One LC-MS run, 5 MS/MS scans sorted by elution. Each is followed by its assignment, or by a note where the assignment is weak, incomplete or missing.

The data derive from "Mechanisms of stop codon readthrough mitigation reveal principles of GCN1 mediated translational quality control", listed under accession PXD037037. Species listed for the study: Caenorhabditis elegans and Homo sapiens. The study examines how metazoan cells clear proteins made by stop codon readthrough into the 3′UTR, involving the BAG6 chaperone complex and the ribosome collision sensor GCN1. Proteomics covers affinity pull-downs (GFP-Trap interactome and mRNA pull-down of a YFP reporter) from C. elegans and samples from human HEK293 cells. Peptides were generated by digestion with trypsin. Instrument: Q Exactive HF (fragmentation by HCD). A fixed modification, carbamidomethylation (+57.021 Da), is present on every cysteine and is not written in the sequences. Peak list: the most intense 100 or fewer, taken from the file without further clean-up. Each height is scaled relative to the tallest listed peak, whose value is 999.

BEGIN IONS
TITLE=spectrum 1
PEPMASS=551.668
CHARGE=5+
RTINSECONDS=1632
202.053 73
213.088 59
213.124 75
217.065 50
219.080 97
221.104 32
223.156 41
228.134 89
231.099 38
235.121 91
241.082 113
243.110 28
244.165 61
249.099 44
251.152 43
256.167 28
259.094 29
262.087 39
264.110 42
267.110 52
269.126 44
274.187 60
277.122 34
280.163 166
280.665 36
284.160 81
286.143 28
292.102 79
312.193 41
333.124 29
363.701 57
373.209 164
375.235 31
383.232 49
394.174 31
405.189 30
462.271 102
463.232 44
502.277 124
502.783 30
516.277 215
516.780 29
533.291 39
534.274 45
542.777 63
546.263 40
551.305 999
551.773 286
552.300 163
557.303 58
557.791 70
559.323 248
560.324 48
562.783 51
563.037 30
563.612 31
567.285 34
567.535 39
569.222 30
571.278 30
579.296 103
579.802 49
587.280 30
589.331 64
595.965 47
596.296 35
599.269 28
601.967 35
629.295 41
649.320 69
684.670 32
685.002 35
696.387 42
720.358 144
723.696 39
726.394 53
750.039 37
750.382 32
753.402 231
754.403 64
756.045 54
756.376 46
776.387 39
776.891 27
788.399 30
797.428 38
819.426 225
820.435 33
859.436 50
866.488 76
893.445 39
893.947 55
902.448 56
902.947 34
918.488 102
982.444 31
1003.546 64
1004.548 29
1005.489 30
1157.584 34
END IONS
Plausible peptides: {"GVAM(+15.99)NPVEHPHGGGNH(+15.99)QHIGHPSTVR": "20%", "GVAM(+15.99)NPVEHP(+15.99)HGGGNHQHIGHPSTVR": "20%", "GVAM(+15.99)NPVEHPH(+15.99)GGGNHQHIGHPSTVR": "5%", "another sequence or form": "55%"}
Too few site-determining ions to place the modification firmly.
Fragment annotation (best match): b3 = 228.134; y2 = 274.187; y5^2+ = 280.163; y5^2+ iso1 = 280.665; internal PST = 286.143; internal AM(+15.99)N = 333.124; y3 = 375.235; y4 = 462.271; internal PVEH = 463.232; y9^2+ = 502.277; y9^2+ iso1 = 502.783; y10-H2O^2+ = 557.303; y10-NH3^2+ = 557.791; y5 = 559.323; y5 iso1 = 560.324; y17^3+ = 601.967; y6 = 696.387; y20^3+ = 723.696; b8-CH4SO = 750.382; y7 = 753.402; y7 iso1 = 754.403; y21^3+ = 756.045; y21^3+ iso1 = 756.376; y15-H2O^2+ = 776.387; y15-H2O^2+ iso1 = 776.891; y8 = 866.488; y17-H2O^2+ = 893.445; y17-NH3^2+ = 893.947; y17^2+ = 902.448; y17^2+ iso1 = 902.947; y9 = 1003.546; y9 iso1 = 1004.548

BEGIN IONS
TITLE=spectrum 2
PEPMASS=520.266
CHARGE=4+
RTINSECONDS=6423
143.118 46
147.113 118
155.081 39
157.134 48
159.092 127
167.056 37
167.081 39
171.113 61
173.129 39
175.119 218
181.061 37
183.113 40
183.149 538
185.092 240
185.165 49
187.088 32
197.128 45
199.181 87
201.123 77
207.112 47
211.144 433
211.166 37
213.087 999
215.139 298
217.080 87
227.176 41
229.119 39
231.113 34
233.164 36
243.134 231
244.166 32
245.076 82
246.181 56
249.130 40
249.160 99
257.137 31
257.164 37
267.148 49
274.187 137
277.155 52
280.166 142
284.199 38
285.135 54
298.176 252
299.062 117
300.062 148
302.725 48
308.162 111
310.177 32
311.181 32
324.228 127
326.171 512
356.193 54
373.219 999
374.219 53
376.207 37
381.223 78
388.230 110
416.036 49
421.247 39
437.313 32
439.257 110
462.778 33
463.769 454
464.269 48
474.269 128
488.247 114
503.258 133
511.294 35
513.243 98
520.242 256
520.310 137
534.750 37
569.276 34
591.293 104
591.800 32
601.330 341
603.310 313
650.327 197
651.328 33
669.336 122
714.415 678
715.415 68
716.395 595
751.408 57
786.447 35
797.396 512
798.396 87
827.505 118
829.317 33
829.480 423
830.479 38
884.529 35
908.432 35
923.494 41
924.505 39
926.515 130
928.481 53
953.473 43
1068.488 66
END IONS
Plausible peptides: {"HFIDVGAGVIDSDYRGEVK with an M+1 precursor": "90%"}
Fragment annotation: y1 = 147.113; y2 = 246.181; a2 = 257.137; b2 = 285.135; y6^2+ = 376.207; b4 = 513.243; y9^2+ = 534.750; y10^2+ = 591.293; y10^2+ iso1 = 591.800; b6 = 669.336; y6 = 751.408; b8 = 797.396; b8 iso1 = 798.396; y8 = 953.473; y9 = 1068.488

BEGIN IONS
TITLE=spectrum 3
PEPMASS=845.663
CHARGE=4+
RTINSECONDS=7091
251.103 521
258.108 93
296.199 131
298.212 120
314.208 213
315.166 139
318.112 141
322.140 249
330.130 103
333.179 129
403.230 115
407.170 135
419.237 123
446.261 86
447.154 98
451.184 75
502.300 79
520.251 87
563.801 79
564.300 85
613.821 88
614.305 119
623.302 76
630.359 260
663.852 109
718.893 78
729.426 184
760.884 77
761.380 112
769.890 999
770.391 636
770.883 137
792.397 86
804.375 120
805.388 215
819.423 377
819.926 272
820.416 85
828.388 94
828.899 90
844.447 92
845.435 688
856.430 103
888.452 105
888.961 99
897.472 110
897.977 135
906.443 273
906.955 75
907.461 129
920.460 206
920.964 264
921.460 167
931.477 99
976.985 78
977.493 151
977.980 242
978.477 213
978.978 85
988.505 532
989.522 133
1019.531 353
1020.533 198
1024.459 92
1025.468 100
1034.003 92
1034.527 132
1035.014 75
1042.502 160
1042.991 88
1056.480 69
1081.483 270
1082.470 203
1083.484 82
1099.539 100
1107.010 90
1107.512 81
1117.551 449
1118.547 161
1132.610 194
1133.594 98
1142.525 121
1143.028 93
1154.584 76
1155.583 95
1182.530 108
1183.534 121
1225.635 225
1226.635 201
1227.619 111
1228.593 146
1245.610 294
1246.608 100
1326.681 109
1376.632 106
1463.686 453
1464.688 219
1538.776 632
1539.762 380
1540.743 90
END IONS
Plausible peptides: {"TFLIWVN(+0.98)EEDHM(+15.99)RIISMQEGSDVGAVLDR with an M+2 precursor": "85%", "another sequence or form": "15%"}
Fragment annotation: internal IIS-H2O = 296.199; internal IIS = 314.208; y3 = 403.230; y4 = 502.300; y12-H2O^2+ = 614.305; y12^2+ = 623.302; y6 = 630.359; y7 = 729.426; y9 = 931.477; y10 = 988.505; y11-H2O = 1099.539; y11 = 1117.551; y11 iso1 = 1118.547; y12-H2O = 1227.619; y12-NH3 = 1228.593; y12 = 1245.610; y12 iso1 = 1246.608; y13 = 1376.632; y14 = 1463.686; y14 iso1 = 1464.688

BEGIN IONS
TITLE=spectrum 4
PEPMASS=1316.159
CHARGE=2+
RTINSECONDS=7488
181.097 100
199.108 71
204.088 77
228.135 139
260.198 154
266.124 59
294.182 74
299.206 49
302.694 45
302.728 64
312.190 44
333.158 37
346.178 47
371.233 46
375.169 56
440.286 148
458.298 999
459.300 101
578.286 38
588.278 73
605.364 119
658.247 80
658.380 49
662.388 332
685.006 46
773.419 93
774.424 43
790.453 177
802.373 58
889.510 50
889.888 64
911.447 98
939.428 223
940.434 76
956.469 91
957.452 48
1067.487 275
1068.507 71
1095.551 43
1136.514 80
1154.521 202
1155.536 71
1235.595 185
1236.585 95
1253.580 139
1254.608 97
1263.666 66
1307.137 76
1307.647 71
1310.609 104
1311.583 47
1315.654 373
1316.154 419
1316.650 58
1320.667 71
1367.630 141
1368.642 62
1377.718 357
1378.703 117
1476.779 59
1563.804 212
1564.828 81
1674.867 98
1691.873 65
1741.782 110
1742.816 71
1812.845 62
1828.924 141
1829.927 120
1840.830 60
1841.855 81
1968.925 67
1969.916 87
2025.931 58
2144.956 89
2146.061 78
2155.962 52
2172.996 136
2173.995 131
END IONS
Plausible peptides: {"VGAVDMTQHQSVGGPYNVQGFPTLK with an M+1 precursor": "99%"}
Fragment annotation: internal PT-H2O = 181.097; internal PT = 199.108; b3 = 228.135; y2 = 260.198; internal QH = 266.124; internal PTL-H2O = 294.182; internal PTL = 312.190; y4-H2O = 440.286; y4 = 458.298; y4 iso1 = 459.300; y5 = 605.364; y6 = 662.388; y7-NH3 = 773.419; y7-NH3 iso1 = 774.424; y7 = 790.453; b8 = 802.373; y8 = 889.510; b9 = 939.428; b9 iso1 = 940.434; b10 = 1067.487; b11-H2O = 1136.514; b11 = 1154.521; b12-H2O = 1235.595; b12 = 1253.580; y11 = 1263.666; precursor-NH3^2+ = 1307.137; precursor-NH3^2+ iso1 = 1307.647; b13 = 1310.609; precursor^2+ = 1315.654; precursor^2+ iso1 = 1316.154; precursor^2+ iso2 = 1316.650; y12 = 1320.667; b14 = 1367.630; b14 iso1 = 1368.642; y13 = 1377.718; y14 = 1476.779; y15 = 1563.804; y16-NH3 = 1674.867; y16 = 1691.873; b17 = 1741.782; y17 = 1828.924; y17 iso1 = 1829.927; b18 = 1840.830; b19 = 1968.925; b19 iso1 = 1969.916; b20 = 2025.931; b21-NH3 = 2155.962; b21 = 2172.996; b21 iso1 = 2173.995

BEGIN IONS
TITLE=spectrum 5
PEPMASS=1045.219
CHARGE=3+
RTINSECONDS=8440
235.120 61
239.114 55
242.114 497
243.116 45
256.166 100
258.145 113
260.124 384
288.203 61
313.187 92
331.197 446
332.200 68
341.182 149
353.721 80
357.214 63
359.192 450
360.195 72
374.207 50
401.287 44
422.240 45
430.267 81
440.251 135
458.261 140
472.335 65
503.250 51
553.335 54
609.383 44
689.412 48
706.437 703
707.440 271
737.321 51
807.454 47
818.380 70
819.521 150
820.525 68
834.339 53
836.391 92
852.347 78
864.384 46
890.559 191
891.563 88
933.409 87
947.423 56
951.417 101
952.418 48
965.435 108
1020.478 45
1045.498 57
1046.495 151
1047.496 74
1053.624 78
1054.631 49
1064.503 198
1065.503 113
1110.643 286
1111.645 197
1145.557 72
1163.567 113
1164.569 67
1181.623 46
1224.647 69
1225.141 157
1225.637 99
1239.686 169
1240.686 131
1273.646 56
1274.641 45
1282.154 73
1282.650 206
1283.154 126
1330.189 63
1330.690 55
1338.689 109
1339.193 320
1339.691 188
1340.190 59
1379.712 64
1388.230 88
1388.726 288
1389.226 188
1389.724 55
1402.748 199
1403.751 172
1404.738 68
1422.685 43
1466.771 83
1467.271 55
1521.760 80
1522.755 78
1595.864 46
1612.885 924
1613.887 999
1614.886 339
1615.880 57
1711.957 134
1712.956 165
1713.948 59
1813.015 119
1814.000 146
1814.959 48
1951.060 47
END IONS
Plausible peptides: {"TTGVVLDSGD(-18.01)GVTHTVPIYEGYALPHAILR": "45%", "TTGVVLDS(-18.01)GDGVTHTVPIYEGYALPHAILR": "20%", "TTGVVLDSGDGVT(-18.01)HTVPIYEGYALPHAILR": "15%", "TTGVVLD(-18.01)SGDGVTHTVPIYEGYALPHAILR": "5%", "another sequence or form": "15%"}
Too few site-determining ions to place the modification firmly.
Fragment annotation (best match): internal PH = 235.120; internal TH = 239.114; b3-H2O = 242.114; b3-H2O iso1 = 243.116; internal GVV = 256.166; internal TGV = 258.145; b3 = 260.124; y2 = 288.203; a4 = 331.197; a4 iso1 = 332.200; b4-H2O = 341.182; y6^2+ = 353.721; internal TGVV = 357.214; b4 = 359.192; b4 iso1 = 360.195; internal PIY = 374.207; y3 = 401.287; a5 = 430.267; b5-H2O = 440.251; b5 = 458.261; internal PIYE = 503.250; b6-H2O = 553.335; y5 = 609.383; y6-NH3 = 689.412; y6 = 706.437; y6 iso1 = 707.440; y7 = 819.521; y7 iso1 = 820.525; y8 = 890.559; y8 iso1 = 891.563; y9 = 1053.624; y9 iso1 = 1054.631; y10 = 1110.643; y10 iso1 = 1111.645; y23^2+ = 1224.647; y23^2+ iso1 = 1225.141; y23^2+ iso2 = 1225.637; y11 = 1239.686; y11 iso1 = 1240.686; y24-NH3^2+ = 1273.646; y24^2+ = 1282.154; y24^2+ iso1 = 1282.650; y24^2+ iso2 = 1283.154; y25-NH3^2+ = 1330.189; y25-NH3^2+ iso1 = 1330.690; y25^2+ = 1338.689; y25^2+ iso1 = 1339.193; y25^2+ iso2 = 1339.691; y25^2+ iso3 = 1340.190; y26-NH3^2+ = 1379.712; y26^2+ = 1388.230; y12 = 1402.748; y12 iso1 = 1403.751; b15 = 1422.685; b16 = 1521.760; b16 iso1 = 1522.755; y14-NH3 = 1595.864; y14 = 1612.885; y14 iso1 = 1613.887; y14 iso2 = 1614.886; y14 iso3 = 1615.880; y15 = 1711.957; y15 iso1 = 1712.956; y15 iso2 = 1713.948; y16 = 1813.015